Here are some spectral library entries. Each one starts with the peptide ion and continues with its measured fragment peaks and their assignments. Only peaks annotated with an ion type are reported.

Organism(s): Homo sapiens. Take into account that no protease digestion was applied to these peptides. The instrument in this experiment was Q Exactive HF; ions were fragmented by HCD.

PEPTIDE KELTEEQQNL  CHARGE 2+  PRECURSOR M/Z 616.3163
86.097/100% = imm. L/I, 87.056/26% = imm. N, 101.072/72% = imm. Q, 101.108/7% = a1, 102.056/16% = imm. E, 132.103/20% = y1, 228.135/7% = y2-H2O, 229.119/27% = y2-NH3
230.151/5% = a2, 240.135/23% = b2-H2O, 246.146/31% = y2, 258.146/11% = b2, 353.219/10% = b3-H2O, 356.194/8% = y3-H2O, 357.177/6% = y3-NH3, 371.231/29% = b3
374.203/9% = y3, 429.717/10% = b7^2, 454.267/10% = b4-H2O, 472.279/17% = b4, 542.252/7% = b9-NH3^2, 583.311/7% = b5-H2O, 601.322/20% = b5, 607.310/8% = prec-H2O^2
712.355/8% = b6-H2O, 730.359/26% = b6, 840.414/8% = b7-H2O, 858.424/24% = b7, 986.484/15% = b8, 1083.499/6% = b9-NH3
Certainty: very high, 99%

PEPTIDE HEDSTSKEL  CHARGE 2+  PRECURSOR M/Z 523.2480
74.061/5% = imm. T, 84.045/6% = imm. E-H2O, 84.082/100% = imm. K-NH3, 86.097/7% = imm. L/I, 101.108/4% = imm. K, 102.056/10% = imm. E, 110.072/52% = imm. H, 132.103/6% = y1
239.115/8% = a2, 243.135/26% = y2-H2O, 249.100/5% = b2-H2O, 267.110/20% = b2, 364.126/2% = b3-H2O, 382.137/6% = b3, 389.243/5% = y3, 448.692/22% = b8-H2O^2
457.698/22% = b8^2, 469.170/3% = b4, 476.275/2% = y4, 514.238/4% = prec-H2O^2, 552.208/4% = b5-H2O, 570.217/4% = b5, 639.239/10% = b6-H2O, 657.250/10% = b6
779.380/3% = y7, 785.346/6% = b7, 908.424/3% = y8
Certainty: very high, 99%

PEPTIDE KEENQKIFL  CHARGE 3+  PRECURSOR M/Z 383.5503
84.045/8% = imm. E-H2O, 84.082/41% = imm. K-NH3, 86.097/100% = imm. L/I, 101.072/3% = imm. Q, 120.081/54% = imm. F, 132.102/35% = y1, 240.135/8% = b2-H2O, 279.171/6% = y2
426.734/4% = b7-H2O^2, 435.740/4% = b7^2, 629.292/4% = b5, 757.387/4% = b6
Certainty: very high, 99%